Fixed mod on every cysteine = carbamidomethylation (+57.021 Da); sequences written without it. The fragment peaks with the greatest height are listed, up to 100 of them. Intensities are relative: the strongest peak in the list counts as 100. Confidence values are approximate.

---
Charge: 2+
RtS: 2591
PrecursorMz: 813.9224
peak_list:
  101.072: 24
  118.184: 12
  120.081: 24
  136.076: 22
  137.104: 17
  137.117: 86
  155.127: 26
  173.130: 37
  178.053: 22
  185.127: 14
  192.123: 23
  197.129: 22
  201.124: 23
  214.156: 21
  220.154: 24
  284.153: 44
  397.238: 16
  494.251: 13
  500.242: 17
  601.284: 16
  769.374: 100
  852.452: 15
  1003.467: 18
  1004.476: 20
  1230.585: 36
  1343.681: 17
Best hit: M(ox)K(+8)LNISFPATGCQK(+8), high, 99%
Modified residues: oxidation on M1, a heavy SILAC label on K2 and a heavy SILAC label on K14
Elemental formula: C57[13C]12H115N15[15N]4O21S2
Monoisotopic mass: 1625.8240 Da
Mass error: +3.8 ppm
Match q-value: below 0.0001
Precursor neutral mass: 1625.830 Da
Order taken from the database: M1-K2, N4-I5, S6-F7, P8-A9, G11-Q13
Matched peaks:
769.37  y7
137.12  y1-18
284.15  b2
173.13  internal-IS-28
1230.59  y11
155.13  y1
120.08  immonium F
220.15  b2-64
101.07  immonium Q
201.12  internal-IS
1004.48  y9 isotope
1003.47  y9
1343.68  y12
500.24  y4
397.24  b3
601.28  y5
494.25  b4-17

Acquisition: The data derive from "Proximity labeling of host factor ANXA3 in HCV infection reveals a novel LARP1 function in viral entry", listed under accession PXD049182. Protease for the digest: trypsin. Instrument used: Q Exactive. Fragmentation used: HCD.